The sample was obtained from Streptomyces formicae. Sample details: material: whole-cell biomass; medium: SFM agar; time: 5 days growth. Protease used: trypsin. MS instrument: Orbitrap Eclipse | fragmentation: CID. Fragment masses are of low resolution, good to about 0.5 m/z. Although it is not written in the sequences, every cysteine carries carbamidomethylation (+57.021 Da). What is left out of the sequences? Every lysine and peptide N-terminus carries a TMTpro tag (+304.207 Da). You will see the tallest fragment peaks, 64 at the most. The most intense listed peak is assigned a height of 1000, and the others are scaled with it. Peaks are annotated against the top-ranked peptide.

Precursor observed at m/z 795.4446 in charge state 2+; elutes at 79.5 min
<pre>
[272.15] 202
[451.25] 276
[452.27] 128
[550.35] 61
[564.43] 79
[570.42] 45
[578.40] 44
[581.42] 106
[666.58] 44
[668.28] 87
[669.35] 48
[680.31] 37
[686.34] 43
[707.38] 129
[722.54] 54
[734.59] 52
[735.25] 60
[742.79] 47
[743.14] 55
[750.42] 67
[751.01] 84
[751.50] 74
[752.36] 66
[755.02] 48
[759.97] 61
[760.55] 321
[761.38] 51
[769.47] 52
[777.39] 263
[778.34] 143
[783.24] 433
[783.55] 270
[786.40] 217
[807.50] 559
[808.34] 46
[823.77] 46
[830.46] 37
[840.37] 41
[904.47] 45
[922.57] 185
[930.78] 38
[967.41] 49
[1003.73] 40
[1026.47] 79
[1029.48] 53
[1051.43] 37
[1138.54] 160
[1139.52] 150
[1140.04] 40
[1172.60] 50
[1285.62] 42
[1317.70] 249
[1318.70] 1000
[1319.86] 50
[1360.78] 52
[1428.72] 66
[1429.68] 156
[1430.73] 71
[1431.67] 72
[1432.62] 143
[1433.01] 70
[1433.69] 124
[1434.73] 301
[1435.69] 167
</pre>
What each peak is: 451.25 -> y1 +K; 564.43 -> y2 +L; 750.42 -> y3 +W; 807.50 -> y4 +G; 922.57 -> y5 +D; 1138.54 -> y7 +SE; 452.27 -> b1 +F; 668.28 -> b3 +SE; 783.24 -> b4 +D; 840.37 -> b5 +G; 1026.47 -> b6 +W; 904.47 -> y5-H2O; 786.40 -> precursor-H2O²⁺; 669.35 -> b3 13C; 808.34 -> y4 13C
Match: FSEDGWLK (near certain)
Theoretical neutral mass: 1588.8746 Da | Precursor mass error: +0.0 ppm | Bond coverage: 6 of 7 | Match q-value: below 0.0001 | Stretches of unproven order: S2-E3